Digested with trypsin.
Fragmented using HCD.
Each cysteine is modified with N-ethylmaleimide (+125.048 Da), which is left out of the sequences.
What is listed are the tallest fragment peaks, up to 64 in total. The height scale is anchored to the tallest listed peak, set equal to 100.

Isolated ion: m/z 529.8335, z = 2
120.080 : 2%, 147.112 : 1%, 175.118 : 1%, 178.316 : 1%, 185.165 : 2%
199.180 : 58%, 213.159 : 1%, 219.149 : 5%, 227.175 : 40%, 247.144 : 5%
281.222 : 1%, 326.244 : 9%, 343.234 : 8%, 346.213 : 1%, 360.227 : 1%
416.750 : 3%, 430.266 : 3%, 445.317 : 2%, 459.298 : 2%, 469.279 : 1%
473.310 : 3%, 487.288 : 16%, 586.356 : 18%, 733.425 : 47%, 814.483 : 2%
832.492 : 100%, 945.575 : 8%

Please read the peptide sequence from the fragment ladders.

The precursor has m/z 529.8335 and charge 2+, which gives a neutral mass of 1057.652 Da.

Here is the y series, read from the C-terminus and starting from water plus a proton (19.018):
y1 147.112: +128.094 = K
y3 343.234: +196.122 = a gap that may be P + V (this step gives no order)
y4 430.266: +87.032 = S
y5 487.288: +57.022 = G
y6 586.356: +99.068 = V
y7 733.425: +147.069 = F
y8 832.492: +99.067 = V
y9 945.575: +113.083 = L/I
From the last y ion to the whole peptide (MH+): 113.08 = L/I

b series, read from the N-terminus, starting from a proton (1.007):
b2 227.175: +226.168 = perhaps L/I + L/I
b3 326.244: +99.069 = V
b4 473.310: +147.066 = F

That gives LLVFVGS(196.122 Da)K; these steps do not settle the rest. I and L are not distinguished.

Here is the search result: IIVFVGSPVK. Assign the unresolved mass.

- PV: calculated 196.121, observed 196.122
Its calculated mass is 1057.654 Da, and the precursor gives 1057.652.

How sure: 99%
Fragment assignments: 147.112: y1 +K, 343.234: y3 +PV, 430.266: y4 +S, 487.288: y5 +G, 586.356: y6 +V, 733.425: y7 +F, 832.492: y8 +V, 416.750: y8++, 945.575: y9 +I, 227.175: b2 +II, 326.244: b3 +V, 473.310: b4 +F, 469.279: y5-H2O, 814.483: y8-H2O, 199.180: a2, 445.317: a4, 185.165: int(IV-CO), 213.159: int(IV), 219.149: int(VF-CO), 247.144: int(VF), 346.213: int(VFV), 360.227: int(IVF), 459.298: int(IVFV), 120.080: immonium F